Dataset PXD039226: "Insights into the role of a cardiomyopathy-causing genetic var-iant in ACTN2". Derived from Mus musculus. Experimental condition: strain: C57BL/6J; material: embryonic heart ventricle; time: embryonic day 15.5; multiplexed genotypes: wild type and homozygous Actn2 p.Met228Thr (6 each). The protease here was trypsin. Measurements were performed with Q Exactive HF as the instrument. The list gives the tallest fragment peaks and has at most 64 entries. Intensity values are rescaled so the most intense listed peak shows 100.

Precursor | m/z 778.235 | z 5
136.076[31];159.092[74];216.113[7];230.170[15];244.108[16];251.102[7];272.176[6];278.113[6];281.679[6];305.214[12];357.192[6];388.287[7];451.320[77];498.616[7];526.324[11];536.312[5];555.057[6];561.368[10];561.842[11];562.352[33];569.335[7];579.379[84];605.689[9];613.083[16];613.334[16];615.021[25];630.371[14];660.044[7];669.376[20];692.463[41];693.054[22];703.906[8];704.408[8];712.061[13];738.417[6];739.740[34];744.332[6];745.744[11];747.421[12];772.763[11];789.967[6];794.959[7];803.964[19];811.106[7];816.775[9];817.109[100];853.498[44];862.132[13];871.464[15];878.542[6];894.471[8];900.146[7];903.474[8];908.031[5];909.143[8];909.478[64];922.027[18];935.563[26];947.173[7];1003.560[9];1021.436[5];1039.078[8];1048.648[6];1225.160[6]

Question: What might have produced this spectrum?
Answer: (tmtpro)-GK(tmtpro)QEAHFSLVHYAGTVDYNILGWLQK(tmtpro)
Assignment confidence: high

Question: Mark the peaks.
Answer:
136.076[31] Y immonium;159.092[74] W immonium;216.113[7] int(GW-CO);230.170[15] n/a;244.108[16] int(GW);251.102[7] n/a;272.176[6] n/a;278.113[6] int(YN);281.679[6] y2-NH3(2+);305.214[12] whole tag;357.192[6] int(LGW);388.287[7] n/a;451.320[77] y1;498.616[7] b8(3+);526.324[11] b4(2+);536.312[5] b9(3+);555.057[6] n/a;561.368[10] y2-H2O;561.842[11] b5(2+);562.352[33] y2-NH3;569.335[7] b10(3+);579.379[84] y2;605.689[9] n/a;613.083[16] n/a;613.334[16] n/a;615.021[25] b11(3+);630.371[14] b6(2+);660.044[7] n/a;669.376[20] b12(3+);692.463[41] y3;693.054[22] b13(3+);703.906[8] b7(2+);704.408[8] b7(2+)+i;712.061[13] b14(3+);738.417[6] b8-H2O(2+);739.740[34] n/a;744.332[6] n/a;745.744[11] b15(3+);747.421[12] b8(2+);772.763[11] n/a;789.967[6] n/a;794.959[7] b9-H2O(2+);803.964[19] b9(2+);811.106[7] n/a;816.775[9] n/a;817.109[100] b17(3+);853.498[44] b10(2+);862.132[13] n/a;871.464[15] b18(3+);878.542[6] y4;894.471[8] n/a;900.146[7] n/a;903.474[8] n/a;908.031[5] n/a;909.143[8] n/a;909.478[64] b19(3+);922.027[18] b11(2+);935.563[26] y5;947.173[7] b20(3+);1003.560[9] b12(2+);1021.436[5] n/a;1039.078[8] b13(2+);1048.648[6] y6;1225.160[6] b17(2+)